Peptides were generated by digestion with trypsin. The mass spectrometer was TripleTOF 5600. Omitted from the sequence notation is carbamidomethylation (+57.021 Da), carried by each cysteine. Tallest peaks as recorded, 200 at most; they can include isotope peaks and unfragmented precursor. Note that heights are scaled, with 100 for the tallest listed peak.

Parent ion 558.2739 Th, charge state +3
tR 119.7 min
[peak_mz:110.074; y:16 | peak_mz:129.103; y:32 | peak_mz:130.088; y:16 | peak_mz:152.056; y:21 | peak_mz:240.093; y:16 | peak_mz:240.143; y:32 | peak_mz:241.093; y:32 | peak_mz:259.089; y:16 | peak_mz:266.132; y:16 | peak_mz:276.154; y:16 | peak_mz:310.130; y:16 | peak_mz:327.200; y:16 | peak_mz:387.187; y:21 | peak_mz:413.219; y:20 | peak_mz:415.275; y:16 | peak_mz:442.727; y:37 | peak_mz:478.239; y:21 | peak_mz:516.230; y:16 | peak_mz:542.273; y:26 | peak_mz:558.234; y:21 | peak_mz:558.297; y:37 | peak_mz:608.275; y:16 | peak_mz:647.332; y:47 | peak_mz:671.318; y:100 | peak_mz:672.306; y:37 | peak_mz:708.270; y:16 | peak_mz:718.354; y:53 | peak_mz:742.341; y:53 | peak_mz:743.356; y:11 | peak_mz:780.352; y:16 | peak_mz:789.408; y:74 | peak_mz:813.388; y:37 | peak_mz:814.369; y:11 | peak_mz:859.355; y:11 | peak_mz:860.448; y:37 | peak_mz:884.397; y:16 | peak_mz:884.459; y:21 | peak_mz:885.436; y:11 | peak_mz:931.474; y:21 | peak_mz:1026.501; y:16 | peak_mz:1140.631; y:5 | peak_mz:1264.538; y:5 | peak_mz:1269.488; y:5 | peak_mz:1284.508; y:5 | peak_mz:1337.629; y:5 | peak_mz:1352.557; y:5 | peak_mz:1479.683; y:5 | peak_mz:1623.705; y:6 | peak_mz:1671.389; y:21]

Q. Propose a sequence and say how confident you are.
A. RQQEEAAAAAIEEEK
Match probability: 99%
Not ruled out: none found

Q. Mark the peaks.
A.
y1-H2O: 129.103
y1-NH3: 130.088
EE internal: 259.089
y2: 276.154
AAAI internal: 327.200
y3-H2O: 387.187
b3: 413.219
b8^2: 442.727
b9^2: 478.239
y4-H2O: 516.230
b4: 542.273
y5: 647.332
b5: 671.318
y6: 718.354
b6: 742.341
b6 isotope: 743.356
y7: 789.408
b7: 813.388
y8: 860.448
b8: 884.397
y9: 931.474
b10: 1026.501